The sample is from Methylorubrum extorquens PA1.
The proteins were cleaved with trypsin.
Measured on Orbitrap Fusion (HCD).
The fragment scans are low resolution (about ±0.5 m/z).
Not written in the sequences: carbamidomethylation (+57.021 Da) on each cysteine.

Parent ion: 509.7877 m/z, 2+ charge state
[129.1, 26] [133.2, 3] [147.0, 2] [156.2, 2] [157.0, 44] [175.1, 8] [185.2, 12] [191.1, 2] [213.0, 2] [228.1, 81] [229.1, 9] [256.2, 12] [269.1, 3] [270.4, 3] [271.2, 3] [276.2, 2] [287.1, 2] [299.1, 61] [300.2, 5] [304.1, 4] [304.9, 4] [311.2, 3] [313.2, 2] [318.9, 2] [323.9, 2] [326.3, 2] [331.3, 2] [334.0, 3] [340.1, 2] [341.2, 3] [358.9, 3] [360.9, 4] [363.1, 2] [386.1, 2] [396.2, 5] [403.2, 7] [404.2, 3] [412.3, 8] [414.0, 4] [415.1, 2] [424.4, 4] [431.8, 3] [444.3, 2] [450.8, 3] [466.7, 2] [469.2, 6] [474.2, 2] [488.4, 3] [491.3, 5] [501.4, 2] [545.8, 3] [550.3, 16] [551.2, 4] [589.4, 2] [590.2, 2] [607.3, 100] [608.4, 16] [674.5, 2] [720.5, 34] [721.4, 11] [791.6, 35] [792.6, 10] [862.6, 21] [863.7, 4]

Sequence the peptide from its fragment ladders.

The neutral mass is 1017.561 Da for the 2+ precursor at m/z 509.7877.

y series read C-terminus first; origin at water plus a proton (19.018):
y1 175.1: +156.1 = R
y2 304.1: +129.0 = E
y3 403.2: +99.1 = V
y4 550.3: +147.1 = F
y5 607.3: +57.0 = G
y6 720.5: +113.2 = L/I
y7 791.6: +71.1 = A
y8 862.6: +71.0 = A
Between the last y ion and the whole peptide (MH+): 156.0 = maybe R, or G + V; order not shown

From a start of one proton (1.007), the b ions read from the N-terminal end:
b? 157.0: +156.0 = maybe R, or G + V; order not shown
b? 228.1: +71.1 = A
b? 299.1: +71.0 = A
b? 412.3: +113.2 = L/I
b? 469.2: +56.9 = G

So far the sequence reads <gap 156.0>AALGFVER, with masses in place of the unread parts. L is written for L/I.

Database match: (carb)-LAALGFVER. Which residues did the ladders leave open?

Gap 156.0 -> (carb)-L (156.090)
The whole peptide comes to 1017.561 Da, against 1017.561 measured.

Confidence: probable, 90%
What each peak is: 129.1 -> a1, 157.0 -> b1, 175.1 -> y1, 228.1 -> b2, 287.1 -> y2-NH3, 299.1 -> b3, 304.1 -> y2, 396.2 -> y7++, 403.2 -> y3, 412.3 -> b4, 431.8 -> y8++, 469.2 -> b5, 550.3 -> y4, 551.2 -> y4 isotope, 589.4 -> y5-H2O, 607.3 -> y5, 608.4 -> y5 isotope, 720.5 -> y6, 721.4 -> y6 isotope, 791.6 -> y7, 792.6 -> y7 isotope, 862.6 -> y8, 863.7 -> y8 isotope